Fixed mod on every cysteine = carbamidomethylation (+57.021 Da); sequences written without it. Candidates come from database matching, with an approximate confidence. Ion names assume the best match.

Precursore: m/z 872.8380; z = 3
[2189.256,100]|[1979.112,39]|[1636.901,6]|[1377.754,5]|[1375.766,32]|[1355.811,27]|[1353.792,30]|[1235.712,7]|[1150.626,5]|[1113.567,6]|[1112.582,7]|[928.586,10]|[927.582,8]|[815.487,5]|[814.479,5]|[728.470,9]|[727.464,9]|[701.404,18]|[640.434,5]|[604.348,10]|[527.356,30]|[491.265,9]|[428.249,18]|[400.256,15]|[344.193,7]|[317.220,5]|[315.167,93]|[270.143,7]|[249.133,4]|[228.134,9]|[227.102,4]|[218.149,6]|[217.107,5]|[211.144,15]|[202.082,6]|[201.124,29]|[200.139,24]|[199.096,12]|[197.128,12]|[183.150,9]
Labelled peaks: 183.150 = int(IP-CO), 197.128 = int(PV), 200.139 = y2-H2O+, 201.124 = b2+, 211.144 = int(IP), 218.149 = y2+, 228.134 = int(IN), 315.167 = b3+, 317.220 = y3+, 344.193 = int(PVF), 400.256 = a4+, 428.249 = b4+, 491.265 = int(PVFF), 527.356 = y5+, 604.348 = int(PVFFI), 640.434 = y6+, 701.404 = int(PLPVFF), 727.464 = y7+, 927.582 = y9+, 1375.766 = y13+, 1979.112 = y18+, 2189.256 = y20+
Putative IDs:
1) SINIPLPVFFIPESLSLSLPLVAK plus a sodium ion in place of a proton (+21.982 Da), site not determined - uncertain
Measured neutral mass: 2615.492 Da

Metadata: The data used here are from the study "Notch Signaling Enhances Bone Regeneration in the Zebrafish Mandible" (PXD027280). Taxon: Danio rerio. Recorded for this sample: material: regenerating mandible tissue. Peptides were generated by digestion with trypsin. Instrument used: Q Exactive HF. The peak lists were processed by MaxQuant, which moves fragments of known charge to their 1+ m/z.